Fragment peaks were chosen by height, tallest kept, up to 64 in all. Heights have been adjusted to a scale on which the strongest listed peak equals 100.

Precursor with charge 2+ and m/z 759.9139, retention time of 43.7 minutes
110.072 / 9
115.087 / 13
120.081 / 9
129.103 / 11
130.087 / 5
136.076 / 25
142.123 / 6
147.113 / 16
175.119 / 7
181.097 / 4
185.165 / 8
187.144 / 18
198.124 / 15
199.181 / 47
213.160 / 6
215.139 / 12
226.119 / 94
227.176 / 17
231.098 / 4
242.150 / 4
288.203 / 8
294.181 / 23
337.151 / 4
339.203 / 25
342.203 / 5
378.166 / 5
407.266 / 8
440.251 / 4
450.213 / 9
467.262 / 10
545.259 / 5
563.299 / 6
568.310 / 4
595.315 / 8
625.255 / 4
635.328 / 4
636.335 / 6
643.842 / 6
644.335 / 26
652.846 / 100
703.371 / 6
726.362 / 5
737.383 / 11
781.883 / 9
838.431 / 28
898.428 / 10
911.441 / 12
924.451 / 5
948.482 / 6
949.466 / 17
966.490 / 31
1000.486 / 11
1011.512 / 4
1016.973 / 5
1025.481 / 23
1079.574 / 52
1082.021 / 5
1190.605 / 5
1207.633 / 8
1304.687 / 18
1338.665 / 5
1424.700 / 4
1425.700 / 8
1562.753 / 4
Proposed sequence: LTPQIQTTNDIFK
Match confidence: very high
Modified residues: none
Chemical formula: C68H111N17O22
Calculated monoisotopic mass: 1517.8090 Da
Error: +2.8 ppm
Bond coverage: 11 of 12
Species: Photorhabdus laumondii
What each peak is: 147.11 = y1 +K, 294.18 = y2 +F, 407.27 = y3 +I, 636.34 = y5 +ND, 737.38 = y6 +T, 838.43 = y7 +T, 966.49 = y8 +Q, 1079.57 = y9 +I, 1207.63 = y10 +Q, 1304.69 = y11 +P, 652.85 = y11++, 703.37 = y12++ +T, 215.14 = b2 +LT, 440.25 = b4 +PQ, 129.10 = y1-H2O, 130.09 = y1-NH3, 948.48 = y8-H2O, 949.47 = y8-NH3, 1190.61 = y10-NH3, 595.32 = y10-H2O++, 643.84 = y11-H2O++, 644.34 = y11-NH3++, 187.14 = a2, 198.12 = internal PQ-CO, 226.12 = internal PQ, 242.15 = internal QI, 339.20 = internal PQI, 467.26 = internal PQIQ, 568.31 = internal PQIQT, 120.08 = imm. F

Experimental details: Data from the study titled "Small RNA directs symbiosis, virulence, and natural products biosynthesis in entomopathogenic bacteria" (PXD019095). The origin of the sample is Photorhabdus laumondii. Proteins were cut into peptides with trypsin. The peptides were measured on Q Exactive.